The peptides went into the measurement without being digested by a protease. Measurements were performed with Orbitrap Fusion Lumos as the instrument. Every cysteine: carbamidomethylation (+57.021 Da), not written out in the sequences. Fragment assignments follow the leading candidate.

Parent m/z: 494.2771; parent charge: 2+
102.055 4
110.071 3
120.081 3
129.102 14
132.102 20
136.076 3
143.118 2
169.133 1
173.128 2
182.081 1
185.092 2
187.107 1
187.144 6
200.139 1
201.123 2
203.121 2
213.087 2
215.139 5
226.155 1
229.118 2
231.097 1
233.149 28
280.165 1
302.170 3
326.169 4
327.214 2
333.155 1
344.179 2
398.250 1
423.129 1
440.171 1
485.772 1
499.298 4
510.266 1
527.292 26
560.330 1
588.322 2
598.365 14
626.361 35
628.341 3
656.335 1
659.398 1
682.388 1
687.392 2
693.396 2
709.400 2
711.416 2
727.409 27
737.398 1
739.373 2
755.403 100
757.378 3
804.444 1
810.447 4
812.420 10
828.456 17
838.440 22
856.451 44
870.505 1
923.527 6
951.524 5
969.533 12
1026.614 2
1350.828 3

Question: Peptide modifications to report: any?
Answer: No modifications to list.

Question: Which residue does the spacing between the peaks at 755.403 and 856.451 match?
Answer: The distance between the peaks is 101.048, which fits the residue mass of threonine (T), 101.048.

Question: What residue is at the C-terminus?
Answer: Leucine or isoleucine, symbol L/I.

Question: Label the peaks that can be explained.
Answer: b7 (755.40), b8 (856.45), b6 (626.36), y2 (233.15), a7 (727.41), b5 (527.29), b8-H2O (838.44), y1 (132.10), a8 (828.46), a6 (598.37), y2-H2O (215.14), imm. E (102.06), a5 (499.30), int. ET-H2O (213.09), int. EV-CO (201.12), int. EV (229.12), b3 (327.21), a2 (143.12), y3-H2O (344.18), int. ET (231.10), b7-H2O (737.40), b4 (398.25), b5-NH3 (510.27)

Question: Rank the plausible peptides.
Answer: GLRAEVETI
Match confidence: confident

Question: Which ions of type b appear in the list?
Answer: b3, b4, b5, b6, b7 and b8.

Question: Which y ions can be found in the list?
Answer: y1 and y2.